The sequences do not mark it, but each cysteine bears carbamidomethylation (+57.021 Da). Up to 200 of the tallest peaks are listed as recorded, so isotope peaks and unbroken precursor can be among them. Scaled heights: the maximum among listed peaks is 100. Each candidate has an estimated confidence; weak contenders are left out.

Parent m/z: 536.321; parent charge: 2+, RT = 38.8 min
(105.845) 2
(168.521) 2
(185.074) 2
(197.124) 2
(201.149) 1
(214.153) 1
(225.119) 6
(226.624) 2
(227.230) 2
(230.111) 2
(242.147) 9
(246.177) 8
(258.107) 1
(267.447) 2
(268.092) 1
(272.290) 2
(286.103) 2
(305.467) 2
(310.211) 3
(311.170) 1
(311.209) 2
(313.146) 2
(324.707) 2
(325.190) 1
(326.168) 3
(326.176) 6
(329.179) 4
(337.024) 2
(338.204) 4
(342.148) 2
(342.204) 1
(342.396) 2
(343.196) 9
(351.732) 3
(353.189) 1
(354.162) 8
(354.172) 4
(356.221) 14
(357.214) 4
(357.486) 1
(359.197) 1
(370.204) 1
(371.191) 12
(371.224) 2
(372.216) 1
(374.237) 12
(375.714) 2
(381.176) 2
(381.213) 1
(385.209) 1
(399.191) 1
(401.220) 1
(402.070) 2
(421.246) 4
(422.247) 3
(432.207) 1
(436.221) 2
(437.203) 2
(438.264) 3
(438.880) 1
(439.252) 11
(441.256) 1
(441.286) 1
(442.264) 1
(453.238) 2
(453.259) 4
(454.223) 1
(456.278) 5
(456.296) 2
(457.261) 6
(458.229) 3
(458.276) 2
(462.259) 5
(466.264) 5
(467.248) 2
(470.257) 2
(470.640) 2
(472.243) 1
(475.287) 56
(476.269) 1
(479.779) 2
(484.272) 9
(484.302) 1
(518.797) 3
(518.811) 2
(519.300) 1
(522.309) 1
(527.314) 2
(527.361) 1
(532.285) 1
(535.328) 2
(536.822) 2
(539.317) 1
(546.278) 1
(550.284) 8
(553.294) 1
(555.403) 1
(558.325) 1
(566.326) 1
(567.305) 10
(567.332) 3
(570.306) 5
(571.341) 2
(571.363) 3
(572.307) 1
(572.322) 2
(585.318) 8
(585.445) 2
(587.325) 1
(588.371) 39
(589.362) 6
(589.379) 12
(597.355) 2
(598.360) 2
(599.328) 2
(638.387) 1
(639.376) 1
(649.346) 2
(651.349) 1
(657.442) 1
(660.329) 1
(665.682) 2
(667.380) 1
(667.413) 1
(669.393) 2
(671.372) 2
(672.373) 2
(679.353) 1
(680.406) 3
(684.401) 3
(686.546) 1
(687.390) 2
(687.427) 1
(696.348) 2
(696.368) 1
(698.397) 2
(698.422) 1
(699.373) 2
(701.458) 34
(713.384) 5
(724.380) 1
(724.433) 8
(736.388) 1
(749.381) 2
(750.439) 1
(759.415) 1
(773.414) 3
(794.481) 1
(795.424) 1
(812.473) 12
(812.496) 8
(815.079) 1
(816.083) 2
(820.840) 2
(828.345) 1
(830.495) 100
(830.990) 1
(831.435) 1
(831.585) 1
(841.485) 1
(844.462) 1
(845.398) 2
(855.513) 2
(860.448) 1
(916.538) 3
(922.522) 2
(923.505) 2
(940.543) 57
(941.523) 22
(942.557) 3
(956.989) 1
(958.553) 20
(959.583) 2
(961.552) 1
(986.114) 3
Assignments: y2 (246.177) | y3 (374.237) | y4 (475.287) | y5 (588.371) | y6 (701.458) | y7 (830.495) | y8 (958.553) | y8++ (479.779) | b2 (242.147) | b3 (371.191) | b4 (484.272) | b5 (597.355) | b6 (698.397) | y3-NH3 (357.214) | y5-NH3 (571.341) | y7-H2O (812.496) | y8-H2O (940.543) | y8-NH3 (941.523) | b2-NH3 (225.119) | b3-NH3 (354.162) | b4-H2O (466.264) | b4-NH3 (467.248) | b6-H2O (680.406) | a2 (214.153) | a3 (343.196) | a4 (456.278) | precursor-H2O++ (527.314) | int. TQ (230.111) | int. QE (258.107) | int. TQV-H2O (311.170) | int. TQV (329.179) | int. LTQV (442.264) | int. EILT (457.261) | y5 iso1 (589.379)
Leading candidate: IQEILTQVK (very strong)
Modified residues: none; Explained intensity: 59%; Cleavages seen: 7 of 8; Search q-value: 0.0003

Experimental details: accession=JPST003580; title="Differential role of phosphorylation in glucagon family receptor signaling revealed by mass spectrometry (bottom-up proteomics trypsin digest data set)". The biological source of the sample is Homo sapiens. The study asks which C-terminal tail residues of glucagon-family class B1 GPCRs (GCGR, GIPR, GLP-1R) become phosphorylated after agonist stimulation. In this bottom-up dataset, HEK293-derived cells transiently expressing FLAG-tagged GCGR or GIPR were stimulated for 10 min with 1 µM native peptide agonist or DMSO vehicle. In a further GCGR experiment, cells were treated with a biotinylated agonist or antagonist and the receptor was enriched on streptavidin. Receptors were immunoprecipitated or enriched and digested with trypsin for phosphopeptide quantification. The sample: strain: FreeStyle 293-F; material: cells; treatment: biotinylated GCGR agonist; dose: 1 µM; time: 10 min. Enzymatic digestion was performed using trypsin.